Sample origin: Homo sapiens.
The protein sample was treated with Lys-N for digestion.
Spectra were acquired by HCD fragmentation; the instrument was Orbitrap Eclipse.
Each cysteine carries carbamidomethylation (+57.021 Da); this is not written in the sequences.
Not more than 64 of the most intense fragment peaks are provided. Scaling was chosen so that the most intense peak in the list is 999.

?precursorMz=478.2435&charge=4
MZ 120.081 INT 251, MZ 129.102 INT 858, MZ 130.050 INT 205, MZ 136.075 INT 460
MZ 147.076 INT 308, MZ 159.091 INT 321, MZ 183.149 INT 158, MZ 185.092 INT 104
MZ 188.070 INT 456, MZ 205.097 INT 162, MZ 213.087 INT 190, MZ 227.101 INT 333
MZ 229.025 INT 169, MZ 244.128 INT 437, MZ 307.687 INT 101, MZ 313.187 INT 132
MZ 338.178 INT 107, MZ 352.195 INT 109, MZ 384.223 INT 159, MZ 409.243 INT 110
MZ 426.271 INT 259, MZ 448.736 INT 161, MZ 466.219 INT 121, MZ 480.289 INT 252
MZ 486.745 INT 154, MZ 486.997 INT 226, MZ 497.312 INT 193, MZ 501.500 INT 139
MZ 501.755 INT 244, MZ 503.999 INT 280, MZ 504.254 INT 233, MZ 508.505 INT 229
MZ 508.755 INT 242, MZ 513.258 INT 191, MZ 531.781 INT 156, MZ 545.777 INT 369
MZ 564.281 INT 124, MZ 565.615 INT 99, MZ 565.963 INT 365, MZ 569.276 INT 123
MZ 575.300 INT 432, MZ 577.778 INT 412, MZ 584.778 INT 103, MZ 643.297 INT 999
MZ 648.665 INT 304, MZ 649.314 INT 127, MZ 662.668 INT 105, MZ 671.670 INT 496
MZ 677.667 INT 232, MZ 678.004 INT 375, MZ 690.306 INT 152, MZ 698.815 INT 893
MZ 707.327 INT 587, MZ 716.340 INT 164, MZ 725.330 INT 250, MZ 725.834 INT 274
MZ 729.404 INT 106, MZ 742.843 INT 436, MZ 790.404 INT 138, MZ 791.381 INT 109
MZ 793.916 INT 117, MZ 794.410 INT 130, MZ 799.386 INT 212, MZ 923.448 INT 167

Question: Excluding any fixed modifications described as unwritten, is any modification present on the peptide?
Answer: The answer is no.

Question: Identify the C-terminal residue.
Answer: Residue: alanine (A).

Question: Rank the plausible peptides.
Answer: KSPLAQMEEERREHVA, 0.99

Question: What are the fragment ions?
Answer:
- y6++, 384.223
- y7++, 448.736
- y8++, 513.258
- y9++, 577.778
- y10++, 643.297
- y11++, 707.327
- y12++, 742.843
- y13++, 799.386
- y14+++, 565.615
- b3, 313.187
- b4, 426.271
- b5, 497.312
- y8-H2O++, 504.254
- y9-NH3++, 569.276
- y11-NH3++, 698.815
- b4-NH3, 409.243
- b5-NH3, 480.289

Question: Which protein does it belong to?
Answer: Septin-7 (SEPTIN7, Q16181), residues 333 to 348.